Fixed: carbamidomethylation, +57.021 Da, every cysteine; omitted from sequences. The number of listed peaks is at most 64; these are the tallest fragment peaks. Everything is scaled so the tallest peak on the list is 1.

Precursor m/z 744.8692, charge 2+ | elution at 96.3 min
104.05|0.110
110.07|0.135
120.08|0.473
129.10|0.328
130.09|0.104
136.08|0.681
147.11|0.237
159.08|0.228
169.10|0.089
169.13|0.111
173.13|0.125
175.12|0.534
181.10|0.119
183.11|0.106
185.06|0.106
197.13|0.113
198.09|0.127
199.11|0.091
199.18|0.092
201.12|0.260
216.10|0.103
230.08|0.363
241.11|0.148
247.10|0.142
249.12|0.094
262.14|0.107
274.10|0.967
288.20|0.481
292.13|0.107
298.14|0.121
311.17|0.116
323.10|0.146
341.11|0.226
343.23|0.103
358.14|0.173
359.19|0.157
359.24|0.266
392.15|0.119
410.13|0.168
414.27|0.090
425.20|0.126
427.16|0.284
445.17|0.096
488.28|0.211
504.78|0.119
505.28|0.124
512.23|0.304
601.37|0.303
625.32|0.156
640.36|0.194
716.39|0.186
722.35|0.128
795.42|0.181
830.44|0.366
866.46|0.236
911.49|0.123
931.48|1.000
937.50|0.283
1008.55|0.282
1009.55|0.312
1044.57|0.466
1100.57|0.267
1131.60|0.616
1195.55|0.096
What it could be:
- DNQSLTNDIEALR 99%
Mods: none; Elemental formula: C60H101N19O25; Precursor mass error: +1.5 ppm; Share of listed intensity explained: 38%; Bond coverage: 11 of 12; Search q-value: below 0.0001; Measured neutral mass: 1487.724 Da; Order not shown by the fragments: D1-N2
Fragment matches: 175.12 (y1); 230.08 (b2); 288.20 (y2); 341.11 (b3-NH3); 358.14 (b3); 359.24 (y3); 427.16 (b4-H2O); 445.17 (b4); 488.28 (y4); 601.37 (y5); 716.39 (y6); 830.44 (y7); 931.48 (y8); 1044.57 (y9); 1131.60 (y10)

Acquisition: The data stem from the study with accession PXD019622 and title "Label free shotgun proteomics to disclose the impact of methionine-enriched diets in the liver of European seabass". Biological source: Dicentrarchus labrax. Enzyme: trypsin. Instrument for these spectra: Q Exactive.